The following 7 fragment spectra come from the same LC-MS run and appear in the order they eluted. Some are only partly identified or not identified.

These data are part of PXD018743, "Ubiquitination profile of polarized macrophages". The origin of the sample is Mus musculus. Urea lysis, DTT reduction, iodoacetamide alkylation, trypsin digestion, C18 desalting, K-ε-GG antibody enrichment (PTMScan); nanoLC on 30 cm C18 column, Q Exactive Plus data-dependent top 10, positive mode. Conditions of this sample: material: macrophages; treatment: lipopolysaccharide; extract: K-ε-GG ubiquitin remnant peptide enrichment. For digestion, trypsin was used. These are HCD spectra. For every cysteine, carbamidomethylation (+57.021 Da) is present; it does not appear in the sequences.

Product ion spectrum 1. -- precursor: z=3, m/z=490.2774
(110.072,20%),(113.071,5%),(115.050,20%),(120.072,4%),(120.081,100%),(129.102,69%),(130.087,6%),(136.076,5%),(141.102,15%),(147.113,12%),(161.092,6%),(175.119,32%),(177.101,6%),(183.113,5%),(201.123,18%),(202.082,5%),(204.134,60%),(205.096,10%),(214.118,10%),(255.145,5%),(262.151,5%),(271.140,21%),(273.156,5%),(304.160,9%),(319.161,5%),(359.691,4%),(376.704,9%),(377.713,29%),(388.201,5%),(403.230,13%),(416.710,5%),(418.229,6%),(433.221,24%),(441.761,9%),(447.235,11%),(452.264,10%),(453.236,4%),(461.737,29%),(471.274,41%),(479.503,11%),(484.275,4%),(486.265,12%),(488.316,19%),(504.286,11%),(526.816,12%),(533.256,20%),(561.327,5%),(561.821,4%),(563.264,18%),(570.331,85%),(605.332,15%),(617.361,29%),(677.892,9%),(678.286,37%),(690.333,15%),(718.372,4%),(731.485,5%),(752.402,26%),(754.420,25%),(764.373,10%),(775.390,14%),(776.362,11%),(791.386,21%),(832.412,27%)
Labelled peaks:
175.119: y1+
488.316: y4+
617.361: y5+
754.420: y6+
377.713: y6++
441.761: y7++
526.816: y9++
570.331: y10++
561.327: y10-H2O++
561.821: y10-NH3++
418.229: b7-NH3++
484.275: prec-H2O+++
110.072: imm(H)
Best hit: SK[+114.0429]SGLKHELVTR
Est. probability: 90%
Precursor error: -3.7 ppm
Bond coverage: 7 of 11

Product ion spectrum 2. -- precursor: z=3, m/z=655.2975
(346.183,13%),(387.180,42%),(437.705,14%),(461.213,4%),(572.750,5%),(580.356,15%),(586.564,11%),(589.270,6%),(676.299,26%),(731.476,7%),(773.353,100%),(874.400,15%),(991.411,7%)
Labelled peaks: no ion series assigned
Best hit: unidentified

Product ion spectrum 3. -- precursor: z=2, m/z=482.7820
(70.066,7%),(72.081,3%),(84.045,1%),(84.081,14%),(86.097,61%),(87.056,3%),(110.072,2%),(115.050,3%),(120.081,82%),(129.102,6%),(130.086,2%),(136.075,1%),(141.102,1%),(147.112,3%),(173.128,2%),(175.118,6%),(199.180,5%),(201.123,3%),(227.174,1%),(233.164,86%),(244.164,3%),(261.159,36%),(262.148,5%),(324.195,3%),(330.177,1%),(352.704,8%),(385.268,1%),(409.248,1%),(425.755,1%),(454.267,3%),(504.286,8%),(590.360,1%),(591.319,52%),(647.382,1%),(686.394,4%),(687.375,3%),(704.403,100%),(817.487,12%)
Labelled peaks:
175.118: y1+
262.148: y2+
504.286: y3+
591.319: y4+
704.403: y5+
352.704: y5++
817.487: y6+
409.248: y6++
261.159: b2+
687.375: y5-NH3+
233.164: a2+
173.128: internal-LS-CO
199.180: internal-LL-CO
201.123: internal-LS
227.174: internal-LL
330.177: internal-SK[+114.0429]
86.097: imm(L/I)
120.081: imm(F)
Best hit: FLLSK[+114.0429]SR
Est. probability: 95%
Precursor error: -0.7 ppm
Bond coverage: 6 of 6

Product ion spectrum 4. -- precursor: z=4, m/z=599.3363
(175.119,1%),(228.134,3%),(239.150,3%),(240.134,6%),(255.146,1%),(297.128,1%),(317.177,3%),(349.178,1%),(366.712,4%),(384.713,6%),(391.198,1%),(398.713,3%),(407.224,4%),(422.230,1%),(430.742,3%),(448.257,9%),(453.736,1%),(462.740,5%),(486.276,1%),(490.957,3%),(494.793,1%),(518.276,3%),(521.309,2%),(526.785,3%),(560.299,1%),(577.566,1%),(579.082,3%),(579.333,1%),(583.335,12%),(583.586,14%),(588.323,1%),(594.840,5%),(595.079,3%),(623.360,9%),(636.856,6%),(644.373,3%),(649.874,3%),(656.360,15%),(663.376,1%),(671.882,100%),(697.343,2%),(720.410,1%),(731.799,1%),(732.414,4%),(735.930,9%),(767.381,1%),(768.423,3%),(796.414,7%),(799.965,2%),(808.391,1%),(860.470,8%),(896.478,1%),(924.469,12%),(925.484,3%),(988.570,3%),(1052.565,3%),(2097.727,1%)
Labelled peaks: no ion series assigned
Best hit: unidentified

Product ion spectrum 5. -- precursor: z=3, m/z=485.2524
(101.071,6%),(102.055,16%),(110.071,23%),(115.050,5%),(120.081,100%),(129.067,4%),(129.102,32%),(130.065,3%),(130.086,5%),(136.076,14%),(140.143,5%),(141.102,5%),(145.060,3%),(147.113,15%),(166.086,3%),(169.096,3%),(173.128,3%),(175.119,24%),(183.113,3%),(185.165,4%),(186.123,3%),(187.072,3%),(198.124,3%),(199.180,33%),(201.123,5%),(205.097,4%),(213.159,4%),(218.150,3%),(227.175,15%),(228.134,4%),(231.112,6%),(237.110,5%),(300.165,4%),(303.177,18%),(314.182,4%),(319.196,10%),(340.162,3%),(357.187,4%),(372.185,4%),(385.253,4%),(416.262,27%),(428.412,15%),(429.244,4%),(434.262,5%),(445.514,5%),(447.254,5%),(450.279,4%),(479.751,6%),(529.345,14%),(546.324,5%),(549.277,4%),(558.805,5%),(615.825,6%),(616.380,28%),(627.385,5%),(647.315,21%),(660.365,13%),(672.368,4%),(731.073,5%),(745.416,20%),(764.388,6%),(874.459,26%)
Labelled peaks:
147.113: y1+
218.150: y2+
319.196: y3+
447.254: y4+
546.324: y5+
660.365: y6+
314.182: b2+
647.315: b5+
129.102: y1-H2O+
130.086: y1-NH3+
201.123: y2-NH3+
429.244: y4-H2O+
101.071: imm(Q)
102.055: imm(E)
120.081: imm(F)
Best hit: K[+114.0429]AFGEFNVQTAK
Est. probability: 99%
Precursor error: -0.5 ppm
Bond coverage: 8 of 11

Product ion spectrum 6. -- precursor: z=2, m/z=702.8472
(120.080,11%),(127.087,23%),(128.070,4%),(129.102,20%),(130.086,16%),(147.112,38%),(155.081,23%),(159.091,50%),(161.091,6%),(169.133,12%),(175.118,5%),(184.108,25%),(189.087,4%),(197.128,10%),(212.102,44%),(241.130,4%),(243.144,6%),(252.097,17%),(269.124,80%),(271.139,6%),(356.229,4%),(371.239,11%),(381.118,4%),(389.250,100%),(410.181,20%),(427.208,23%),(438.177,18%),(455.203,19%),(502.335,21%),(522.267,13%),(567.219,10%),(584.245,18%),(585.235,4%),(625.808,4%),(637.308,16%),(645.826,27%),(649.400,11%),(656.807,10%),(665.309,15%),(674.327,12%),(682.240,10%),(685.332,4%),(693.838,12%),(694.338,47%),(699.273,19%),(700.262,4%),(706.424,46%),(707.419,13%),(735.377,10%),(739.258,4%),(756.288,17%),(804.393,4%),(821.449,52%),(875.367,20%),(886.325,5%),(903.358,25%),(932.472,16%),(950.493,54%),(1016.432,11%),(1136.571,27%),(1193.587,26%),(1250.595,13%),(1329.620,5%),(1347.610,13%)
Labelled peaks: no ion series assigned
Best hit: none found

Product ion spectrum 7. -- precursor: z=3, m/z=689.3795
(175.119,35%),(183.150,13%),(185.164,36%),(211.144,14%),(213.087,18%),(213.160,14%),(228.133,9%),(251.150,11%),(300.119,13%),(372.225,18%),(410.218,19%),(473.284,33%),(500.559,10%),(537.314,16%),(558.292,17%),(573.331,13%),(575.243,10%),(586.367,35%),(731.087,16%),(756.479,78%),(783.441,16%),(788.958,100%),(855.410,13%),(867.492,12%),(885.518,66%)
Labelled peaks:
175.119: y1+
473.284: y4+
586.367: y5+
756.479: y7+
885.518: y8+
213.160: b2+
783.441: b6+
867.492: y8-H2O+
185.164: a2+
213.087: internal-PD
228.133: internal-LN
300.119: internal-PDS
Best hit: VLK[+114.0429]EQAPDSVEGLLNALR
Est. probability: 90%
Precursor error: -0.0 ppm
Bond coverage: 7 of 17